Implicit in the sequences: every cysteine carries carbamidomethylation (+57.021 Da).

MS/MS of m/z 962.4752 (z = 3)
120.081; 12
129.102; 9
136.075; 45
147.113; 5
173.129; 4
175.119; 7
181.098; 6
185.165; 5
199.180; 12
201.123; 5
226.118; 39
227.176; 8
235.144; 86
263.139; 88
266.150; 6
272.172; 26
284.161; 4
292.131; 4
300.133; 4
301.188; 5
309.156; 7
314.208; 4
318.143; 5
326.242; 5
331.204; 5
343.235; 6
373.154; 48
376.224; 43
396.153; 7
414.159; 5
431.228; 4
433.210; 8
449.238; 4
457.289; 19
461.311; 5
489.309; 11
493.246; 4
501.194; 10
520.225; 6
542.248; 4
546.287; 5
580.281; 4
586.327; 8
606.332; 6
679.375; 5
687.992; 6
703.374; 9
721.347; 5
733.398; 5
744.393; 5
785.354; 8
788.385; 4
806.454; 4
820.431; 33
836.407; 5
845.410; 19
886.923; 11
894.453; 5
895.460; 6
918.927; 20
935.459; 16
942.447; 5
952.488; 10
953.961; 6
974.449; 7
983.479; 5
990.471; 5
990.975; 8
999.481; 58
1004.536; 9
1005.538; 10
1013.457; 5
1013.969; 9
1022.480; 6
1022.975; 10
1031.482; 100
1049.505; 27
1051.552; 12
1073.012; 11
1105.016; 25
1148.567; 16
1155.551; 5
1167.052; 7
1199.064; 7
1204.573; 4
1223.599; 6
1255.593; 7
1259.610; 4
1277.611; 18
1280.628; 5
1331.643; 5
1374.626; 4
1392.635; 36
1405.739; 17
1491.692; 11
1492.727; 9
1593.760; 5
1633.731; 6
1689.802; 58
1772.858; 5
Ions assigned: y1 at 175.119, y2 at 272.172, y4 at 457.289, y5 at 586.327, y6 at 733.398, y7 at 820.431, y8 at 935.459, y9 at 1049.505, y10 at 1148.567, y11 at 1277.611, y12 at 1392.635, y13 at 1491.692, y15 at 1689.802, y15^2 at 845.410, y16^2 at 918.927, y18^2 at 1031.482, y19^2 at 1105.016, y20^2 at 1155.551, y21^2 at 1199.064, y22^2 at 1255.593, b2 at 263.139, b3 at 376.224, b4 at 489.309, y11-18 at 1259.610, y12-18 at 1374.626, y15-18^2 at 836.407, y16-64^2 at 886.923, y17-17^2 at 974.449, y18-64^2 at 999.481, y18-18^2 at 1022.480, y18-17^2 at 1022.975, y19-64^2 at 1073.012, y21-64^2 at 1167.052, y22-64^2 at 1223.599, b7-18 at 806.454, a2 at 235.144, a4 at 461.311, LS-28 internal at 173.129, IL-28 internal at 199.180, LS internal at 201.123, PQ internal at 226.118, IL internal at 227.176, ILS internal at 314.208, VIL internal at 326.242, PQM[+15.9949] internal at 373.154, STFP internal at 433.210, LSTF internal at 449.238, FPQM[+15.9949] internal at 520.225, PTVDE internal at 542.248, imm F at 120.081, imm Y at 136.075
Assignment: YVILSTFPQM[+15.9949]PTVDEVNDSFEGKPR
Certainty: confident, 99%
Modifications: oxidation on M10 | Calculated mass: 2884.3953 Da | Precursor mass error: +2.9 ppm | Matched intensity: 77% | Bond coverage: 20 of 24 | Source protein: adenylate kinase (KIW84_010529, A0A9D5BE43) | Organism: Pisum sativum | Order not fixed by the main ion series: Y1-V2, P8-Q9, P11-T12, G22-K23

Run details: The biological material was derived from Lathyrus oleraceus. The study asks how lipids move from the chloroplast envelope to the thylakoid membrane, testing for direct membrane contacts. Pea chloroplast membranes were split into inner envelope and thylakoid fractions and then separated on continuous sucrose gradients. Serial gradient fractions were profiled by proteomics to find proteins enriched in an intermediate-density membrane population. Sample conditions: material: chloroplast membrane fraction; extract: sucrose gradient membrane fraction, in-gel tryptic digest. Cleavage enzyme: trypsin. Spectrometer: Orbitrap Eclipse.